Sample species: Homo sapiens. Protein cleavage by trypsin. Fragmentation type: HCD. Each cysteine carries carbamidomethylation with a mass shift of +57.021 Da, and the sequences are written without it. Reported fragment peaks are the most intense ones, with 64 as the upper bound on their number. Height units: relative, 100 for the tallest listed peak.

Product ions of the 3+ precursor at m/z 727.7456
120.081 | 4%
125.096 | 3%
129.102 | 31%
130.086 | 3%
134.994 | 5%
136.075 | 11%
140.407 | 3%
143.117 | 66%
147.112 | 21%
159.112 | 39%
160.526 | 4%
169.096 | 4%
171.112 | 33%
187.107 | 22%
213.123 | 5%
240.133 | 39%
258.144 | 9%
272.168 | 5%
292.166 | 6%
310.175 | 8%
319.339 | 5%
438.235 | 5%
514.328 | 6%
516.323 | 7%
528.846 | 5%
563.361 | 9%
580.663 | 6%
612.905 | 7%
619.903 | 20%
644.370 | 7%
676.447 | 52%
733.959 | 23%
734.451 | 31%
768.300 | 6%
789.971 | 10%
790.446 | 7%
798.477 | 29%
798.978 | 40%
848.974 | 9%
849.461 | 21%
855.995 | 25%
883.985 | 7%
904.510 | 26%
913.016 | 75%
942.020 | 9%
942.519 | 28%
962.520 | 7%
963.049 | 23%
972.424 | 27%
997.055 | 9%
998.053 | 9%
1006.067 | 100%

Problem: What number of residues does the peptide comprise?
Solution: It contains 20 residues.

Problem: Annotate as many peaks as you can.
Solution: y1 +K (147.112), y5 (516.323), y10^2 (563.361), y11^2 +L (619.903), y12^2 +L (676.447), y13^2 +D (733.959), y14^2 +E (798.477), y15^2 +D (855.995), y16^2 +N (913.016), y18^2 +SV (1006.067), b2 +AV (171.112), b3 +S (258.144), y1-H2O (129.102), y1-NH3 (130.086), y14-NH3^2 (789.971), y16-NH3^2 (904.510), y18-H2O^2 (997.055), b3-H2O (240.133), a2 (143.117), VS-CO internal (159.112), VS-H2O internal (169.096), VS internal (187.107), y14^2 13C (798.978)

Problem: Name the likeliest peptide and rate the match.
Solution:
1. AVSVNDEDLLVRILQGGRVK (0.99)

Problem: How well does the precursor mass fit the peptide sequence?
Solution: Compared with the calculated m/z (727.7498), the error amounts to -5.8 ppm.

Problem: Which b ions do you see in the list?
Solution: b2 and b3.